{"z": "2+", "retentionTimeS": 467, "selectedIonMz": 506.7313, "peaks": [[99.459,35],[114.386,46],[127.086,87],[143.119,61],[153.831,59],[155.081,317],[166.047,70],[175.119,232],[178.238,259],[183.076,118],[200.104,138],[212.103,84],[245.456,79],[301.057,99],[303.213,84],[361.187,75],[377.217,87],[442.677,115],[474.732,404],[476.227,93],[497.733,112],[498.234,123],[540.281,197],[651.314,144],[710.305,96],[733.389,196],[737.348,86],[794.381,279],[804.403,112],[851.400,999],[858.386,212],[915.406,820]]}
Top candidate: PGGNM[+15.9949]YTTR
Probability correct: 0.99
Other contenders: n/a
Error: +3.6 ppm
Explained intensity: 50%
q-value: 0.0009
Order taken from the database: N4-M5
Fragment matches: 127.09 = a2, 155.08 = b2, 175.12 = y1, 212.10 = b3, 377.22 = y3, 474.73 = parent-64^2, 497.73 = parent-18^2, 498.23 = parent-18^2+i, 540.28 = y4, 794.38 = y7-64, 858.39 = y7, 915.41 = y8

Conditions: The specimen is from Pyropia haitanensis. The sample was digested using trypsin. The instrument was Orbitrap Fusion Lumos, and the fragmentation method was HCD.